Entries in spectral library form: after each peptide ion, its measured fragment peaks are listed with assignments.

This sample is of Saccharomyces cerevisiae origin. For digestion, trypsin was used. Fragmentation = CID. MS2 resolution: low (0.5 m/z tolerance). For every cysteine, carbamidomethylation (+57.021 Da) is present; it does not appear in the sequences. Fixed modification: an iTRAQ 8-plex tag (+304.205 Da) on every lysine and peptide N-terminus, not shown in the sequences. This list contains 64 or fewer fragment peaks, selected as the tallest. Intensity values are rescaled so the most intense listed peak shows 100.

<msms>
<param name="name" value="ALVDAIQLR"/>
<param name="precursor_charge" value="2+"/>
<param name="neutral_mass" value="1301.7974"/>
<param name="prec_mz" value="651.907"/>
<mz>305.04 348.31 376.20 376.95 387.77 399.15 404.16 420.19 421.18 451.42 489.26 490.94 503.34 504.32 565.23 588.39 590.20 600.33 601.38 625.30 630.82 636.41 642.64 702.27 703.30 704.27 705.05 712.16 715.32 774.37 776.56 799.31 812.38 814.27 851.44 882.33 883.37 887.36 897.61 898.56 899.66 924.29 927.57 981.49 998.52 1015.52 1070.61 1071.54 1073.50 1125.33 1127.51 1128.82 1140.54 1141.56 1142.52 1143.59 1144.58 1145.62 1146.60 1147.64 1148.69 1149.82 1172.64 1176.57</mz>
<intensity>5 2 17 2 3 2 6 11 3 5 15 4 3 4 5 9 2 100 3 6 3 2 6 6 79 5 4 3 10 12 3 4 3 11 2 8 13 8 3 9 3 3 18 3 7 9 3 5 9 3 2 13 6 32 46 29 19 38 33 53 23 5 3 3</intensity>
<ann>"" "a1" "b1" "" "" "" "" "" "" "" "b2" "" "" "" "" "b3" "" "y5" "y5 M+1" "" "" "" "" "" "b4" "b4 M+1" "" "" "y6" "b5" "" "" "" "y7" "" "" "" "b6" "" "" "" "" "y8" "" "b7-NH3" "b7" "" "" "" "" "" "" "" "" "" "" "" "" "" "" "" "" "" ""</ann>
</msms>
Chance of being right: 99%